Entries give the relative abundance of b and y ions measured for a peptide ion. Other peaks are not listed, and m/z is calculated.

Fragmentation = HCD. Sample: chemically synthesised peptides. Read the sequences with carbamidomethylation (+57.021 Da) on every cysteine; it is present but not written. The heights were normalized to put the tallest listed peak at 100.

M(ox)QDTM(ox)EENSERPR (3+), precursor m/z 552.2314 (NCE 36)
175.119	14	y1
214.640	14	y3 2+
272.172	39	y2
276.101	26	b2
279.161	3	y4 2+
322.677	6	y5 2+
379.699	59	y6 2+
391.128	10	b3
428.273	26	y3
444.220	66	y7 2+
508.741	100	y8 2+
557.315	2	y4
582.259	41	y9 2+
632.783	83	y10 2+
644.347	8	y5
690.296	78	y11 2+
754.326	18	y12 2+
758.390	7	y6
887.433	2	y7
1016.476	2	y8

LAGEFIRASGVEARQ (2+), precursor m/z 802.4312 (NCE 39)
147.076	89	y1
185.128	53	b2
242.150	39	b3
303.178	9	y2
371.193	29	b4
374.215	100	y3
487.262	4	y9 2+
501.772	1	b10 2+
503.257	7	y4
518.261	15	b5
543.804	4	y10 2+
602.326	4	y5
615.828	1	b12 2+
617.339	22	y11 2+
631.345	2	b6
659.347	15	y6
681.860	4	y12 2+
710.371	3	y13 2+
729.397	29	b14 2+
745.889	3	y14 2+
746.379	28	y7
787.446	13	b7
817.416	43	y8
858.483	2	b8
945.515	2	b9
973.517	1	y9
1002.537	12	b10
1101.605	12	b11
1230.648	43	b12
1301.685	10	b13

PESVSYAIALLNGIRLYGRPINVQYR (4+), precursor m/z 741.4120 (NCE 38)
175.119	26	y1
227.103	63	b2
314.135	51	b3
338.182	3	y2
413.203	7	b4
500.235	4	b5
565.309	3	y4
633.341	4	y10 2+
644.702	4	y16 3+
679.352	3	y5
682.397	8	y17 3+
689.883	10	y11 2+
706.076	22	y18 3+
743.771	27	y19 3+
767.450	47	y20 3+
821.804	53	y21 3+
850.815	100	y22 3+
883.838	19	y23 3+
889.489	23	y7
910.008	5	y15 2+
912.848	65	y24 3+
955.863	22	y25 3+
959.525	5	b18 2+
966.550	6	y16 2+
1023.092	5	y17 2+
1037.576	5	b19 2+
1058.611	10	y18 2+
1115.153	8	y19 2+
1142.644	19	b21 2+
1150.671	8	y20 2+
1275.719	6	y22 2+
1378.759	4	y11

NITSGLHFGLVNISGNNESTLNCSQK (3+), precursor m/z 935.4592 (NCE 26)
147.113	10	y1
228.134	44	b2
362.203	13	y3
522.234	12	y4
627.336	43	b12 2+
636.277	57	y5
749.361	13	y6
850.409	49	y7
937.441	100	y8
1040.552	19	b10
1066.483	21	y9
1139.621	48	b11
1238.598	17	y23 2+
1253.664	53	b12
1289.122	67	y24 2+
1351.591	23	y12
1366.748	35	b13
1438.623	62	y13

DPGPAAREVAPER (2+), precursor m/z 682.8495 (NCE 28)
175.119	1	y1
213.087	1	b2
401.214	1	y3
472.251	1	y4
548.299	1	y10 2+
571.320	1	y5
576.810	1	y11 2+
625.336	100	y12 2+
665.337	1	b7
700.362	1	y6
794.379	1	b8
964.485	1	b10
1190.580	1	b12

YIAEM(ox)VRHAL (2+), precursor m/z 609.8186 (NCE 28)
132.102	2	y1
203.139	4	y2
277.155	30	b2
340.198	5	y3
348.192	8	b3
436.226	3	y7 2+
471.745	40	y8 2+
477.234	4	b4
496.299	12	y4
508.753	15	b8 2+
528.287	16	y9 2+
544.271	19	b9 2+
595.367	8	y5
723.338	1	b6
742.403	11	y6
871.445	19	y7
942.483	100	y8
1016.498	4	b8
1055.567	4	y9

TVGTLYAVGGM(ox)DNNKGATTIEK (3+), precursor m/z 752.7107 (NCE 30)
147.113	25	y1
201.123	85	b2
258.145	44	b3
276.155	23	y2
359.193	28	b4
472.277	11	b5
490.287	18	y4
719.393	34	y7
726.343	96	y14 2+
775.878	89	y15 2+
811.396	93	y16 2+
892.928	100	y17 2+
949.470	31	y18 2+
1028.504	81	y20 2+
1451.679	19	y14

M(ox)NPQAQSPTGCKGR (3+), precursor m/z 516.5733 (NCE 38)
175.119	7	y1
232.140	11	y2
260.637	2	y4 2+
262.086	34	b2
289.147	6	y5 2+
339.671	6	y6 2+
359.138	5	b3
360.235	9	y3
388.198	28	y7 2+
431.714	19	y8 2+
495.743	4	y9 2+
520.266	11	y4
531.261	18	y10 2+
558.234	8	b5
577.287	50	y5
595.291	14	y11 2+
643.817	35	y12 2+
678.335	38	y6
775.388	100	y7
862.420	56	y8
990.479	21	y9
1061.516	50	y10
1189.574	5	y11